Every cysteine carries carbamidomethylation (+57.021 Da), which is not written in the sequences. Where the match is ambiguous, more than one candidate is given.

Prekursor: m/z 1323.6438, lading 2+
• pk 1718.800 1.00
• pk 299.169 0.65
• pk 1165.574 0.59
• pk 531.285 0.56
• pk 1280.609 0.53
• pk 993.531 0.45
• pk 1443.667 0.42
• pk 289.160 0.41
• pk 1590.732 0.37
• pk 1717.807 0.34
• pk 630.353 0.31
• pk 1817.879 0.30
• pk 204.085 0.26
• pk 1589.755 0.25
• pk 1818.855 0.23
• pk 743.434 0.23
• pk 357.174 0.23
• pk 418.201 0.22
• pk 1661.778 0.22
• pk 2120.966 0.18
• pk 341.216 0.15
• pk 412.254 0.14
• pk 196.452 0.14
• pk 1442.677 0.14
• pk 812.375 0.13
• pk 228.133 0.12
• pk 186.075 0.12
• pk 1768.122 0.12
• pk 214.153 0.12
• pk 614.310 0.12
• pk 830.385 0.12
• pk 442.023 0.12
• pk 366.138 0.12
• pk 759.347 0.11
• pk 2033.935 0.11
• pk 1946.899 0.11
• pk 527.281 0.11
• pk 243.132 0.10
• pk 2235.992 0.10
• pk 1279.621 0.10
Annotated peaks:
- 289.160: y2
- 418.201: y3
- 531.285: y4
- 630.353: y5
- 743.434: y6
- 993.531: y8
- 1165.574: y10
- 1279.621: y11
- 1442.677: y12
- 1589.755: y13
- 1717.807: y15
- 299.169: b3
- 412.254: b4
- 527.281: b5
- 614.310: b6
- 830.385: b8
- 812.375: b8-H2O
- 228.133: internal-VQ
- 243.132: internal-LE
- 341.216: internal-VQL
- 357.174: internal-QLD
Top hit: AVQLDSSEVGAFYNGDSYLVLENR, 99%
Molecular formula: C116H176N30O41
Share of listed intensity explained: 54%
Source protein: Macrophage-capping protein (CAPG, A0A671VU84)
Location: 47-70
Precursor neutral mass: 2645.273 Da
Stretches of unproven order: A1-Q3, S7-E8, G10-A11, G15-D16, S17-Y18, N23-R24

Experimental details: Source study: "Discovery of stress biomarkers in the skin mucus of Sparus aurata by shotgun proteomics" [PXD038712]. The sample under study is from Sparus aurata. Sample details: material: skin mucus; treatment: hypoxia. enzyme=trypsin. Instrument for these spectra: Q Exactive.